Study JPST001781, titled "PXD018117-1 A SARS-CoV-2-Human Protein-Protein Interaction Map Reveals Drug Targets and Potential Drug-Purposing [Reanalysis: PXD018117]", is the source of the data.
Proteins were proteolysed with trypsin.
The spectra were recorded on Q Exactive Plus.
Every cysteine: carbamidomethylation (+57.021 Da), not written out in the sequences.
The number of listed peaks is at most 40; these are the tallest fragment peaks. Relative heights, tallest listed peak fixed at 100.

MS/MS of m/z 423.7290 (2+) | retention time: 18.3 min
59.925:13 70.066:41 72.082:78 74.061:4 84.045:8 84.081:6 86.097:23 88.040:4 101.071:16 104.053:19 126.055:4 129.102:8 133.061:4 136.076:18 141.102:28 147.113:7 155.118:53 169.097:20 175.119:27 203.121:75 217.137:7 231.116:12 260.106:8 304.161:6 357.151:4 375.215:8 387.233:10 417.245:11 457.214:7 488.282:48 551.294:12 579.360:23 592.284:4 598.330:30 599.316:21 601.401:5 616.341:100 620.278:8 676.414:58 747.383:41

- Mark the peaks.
  616.341 (y_5), 72.082 (immonium V), 203.121 (a_2), 488.282 (y_4), 747.383 (y_6), 598.330 (y_5-H2O), 175.119 (y_1), 86.097 (immonium L/I), 599.316 (y_5-NH3), 104.053 (immonium M), 101.071 (immonium Q), 231.116 (b_2), 417.245 (y_3), 84.045 (immonium E-H2O), 260.106 (int MQ), 304.161 (y_2)

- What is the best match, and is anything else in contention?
  VMQALER - 99%

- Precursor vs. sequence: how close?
  The calculated m/z equals 423.7287; accordingly, the error equals +0.6 ppm.

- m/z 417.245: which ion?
  Ion y_3 is the peak at m/z 417.245: the last 3 residues (LER), charge 1+.

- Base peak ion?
  The m/z 616.341 peak is y_5, meaning the last 5 residues (QALER), charge 1+.

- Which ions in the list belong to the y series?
  y1, y2, y3, y4, y5 and y6.